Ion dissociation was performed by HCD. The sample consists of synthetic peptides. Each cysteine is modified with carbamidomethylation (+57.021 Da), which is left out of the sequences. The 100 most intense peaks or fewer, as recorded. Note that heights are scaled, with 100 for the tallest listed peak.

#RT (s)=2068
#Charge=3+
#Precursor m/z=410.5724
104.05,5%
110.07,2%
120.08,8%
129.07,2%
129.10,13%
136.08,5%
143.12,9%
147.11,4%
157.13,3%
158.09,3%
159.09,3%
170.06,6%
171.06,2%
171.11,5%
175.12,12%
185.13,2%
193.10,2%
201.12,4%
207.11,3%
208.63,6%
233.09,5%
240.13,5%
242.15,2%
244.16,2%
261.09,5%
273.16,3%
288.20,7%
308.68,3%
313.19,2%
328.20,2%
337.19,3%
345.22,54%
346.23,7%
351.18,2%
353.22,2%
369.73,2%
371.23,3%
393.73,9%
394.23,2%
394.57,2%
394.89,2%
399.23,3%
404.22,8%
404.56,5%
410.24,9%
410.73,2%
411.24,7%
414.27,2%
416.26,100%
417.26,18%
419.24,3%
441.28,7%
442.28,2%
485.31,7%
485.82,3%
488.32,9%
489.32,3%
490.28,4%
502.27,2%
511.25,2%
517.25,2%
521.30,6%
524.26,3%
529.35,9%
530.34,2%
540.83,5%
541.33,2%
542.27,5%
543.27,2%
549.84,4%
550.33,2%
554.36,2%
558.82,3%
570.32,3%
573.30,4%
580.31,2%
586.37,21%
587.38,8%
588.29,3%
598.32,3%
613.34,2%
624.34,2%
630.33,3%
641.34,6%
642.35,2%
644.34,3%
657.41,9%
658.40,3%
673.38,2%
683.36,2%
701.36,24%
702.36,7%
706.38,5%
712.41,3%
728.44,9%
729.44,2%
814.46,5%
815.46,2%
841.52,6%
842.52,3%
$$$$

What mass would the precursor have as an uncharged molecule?
1228.695 Da [(m/z − 1.00728) × 3].

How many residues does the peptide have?
The peptide is 12 residues long.

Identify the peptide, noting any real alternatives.
MEKLAAGLAGLR
Probability: 99%

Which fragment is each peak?
y4 = 416.26, y3 = 345.22, b7 = 701.36, y6 = 586.37, y4 13C = 417.26, y1 = 175.12, y5 = 529.35, y7 = 657.41, y8 = 728.44, GL-CO internal = 143.12, y2 = 288.20, b7 13C = 702.36, y3 13C = 346.23, y10(2+) = 485.31, y9 = 841.52, y4(2+) = 208.63, GL internal = 171.11, y11-H2O(2+) = 540.83, imm. M = 104.05, b8 = 814.46, b2 = 261.09, a2 = 233.09, y11(2+) = 549.84, b5 = 573.30, b6 = 644.34, y4-NH3 = 399.23, EKL internal = 371.23, y10(2+) 13C = 485.82, y1-NH3 = 158.09, LA-CO internal = 157.13, y9 13C = 842.52, LA internal = 185.13, b7-H2O = 683.36, b8 13C = 815.46, y11(2+) 13C = 550.33, b7(2+) = 351.18, AGL internal = 242.15, LAAG internal = 313.19, EKL-H2O internal = 353.22, b4 = 502.27, y3-NH3 = 328.20, AG internal = 129.07, y8 13C = 729.44

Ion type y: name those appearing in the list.
y1, y2, y3, y4, y5, y6, y7, y8, y9, y10 and y11.